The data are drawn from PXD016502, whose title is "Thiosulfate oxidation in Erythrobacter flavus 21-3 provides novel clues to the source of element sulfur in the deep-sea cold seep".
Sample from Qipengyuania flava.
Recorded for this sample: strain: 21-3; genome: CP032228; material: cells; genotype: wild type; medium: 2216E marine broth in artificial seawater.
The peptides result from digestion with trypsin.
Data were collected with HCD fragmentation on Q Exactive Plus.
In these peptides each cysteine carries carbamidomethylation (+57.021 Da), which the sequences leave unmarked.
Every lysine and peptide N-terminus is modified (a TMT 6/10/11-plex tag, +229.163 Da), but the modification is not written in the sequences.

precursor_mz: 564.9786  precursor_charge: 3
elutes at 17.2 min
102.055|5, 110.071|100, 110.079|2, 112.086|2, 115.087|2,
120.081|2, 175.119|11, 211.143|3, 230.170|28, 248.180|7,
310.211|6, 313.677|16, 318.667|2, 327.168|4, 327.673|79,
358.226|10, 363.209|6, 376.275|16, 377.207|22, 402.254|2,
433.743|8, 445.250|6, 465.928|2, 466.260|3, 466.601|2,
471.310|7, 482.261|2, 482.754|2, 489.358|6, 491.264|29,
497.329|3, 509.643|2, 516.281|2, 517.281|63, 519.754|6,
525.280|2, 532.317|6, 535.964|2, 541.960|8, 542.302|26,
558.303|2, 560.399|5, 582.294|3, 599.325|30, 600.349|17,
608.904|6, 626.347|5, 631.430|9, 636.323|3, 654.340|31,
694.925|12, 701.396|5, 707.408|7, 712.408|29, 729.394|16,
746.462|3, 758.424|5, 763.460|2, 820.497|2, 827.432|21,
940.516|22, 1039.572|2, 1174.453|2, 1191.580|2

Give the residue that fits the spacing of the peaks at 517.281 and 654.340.
Between the peaks lies a gap of 137.059, matching histidine (H), for which the residue mass is 137.059.

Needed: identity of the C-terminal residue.
Residue: arginine (R).

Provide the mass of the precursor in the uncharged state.
By the relation M = (m/z − 1.00728) × 3, M is 1691.914 Da.

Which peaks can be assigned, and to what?
y1	175.119
y5	445.250
y6	542.302
y7	599.325
y8	712.408
y9	827.432
y10	940.516
b2	402.254
b3	517.281
b4	654.340
b4^2+	327.673
b5^2+	377.207
b6^2+	433.743
b7^2+	491.264
y6-NH3	525.280
y7-NH3	582.294
b4-H2O	636.323
b4-H2O^2+	318.667
b7-H2O^2+	482.261
a4	626.347
imm. H	110.071
imm. R-NH3	112.086
cleaved tag	230.170

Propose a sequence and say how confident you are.
#1 TADHVLDLGPGGGVR [99%]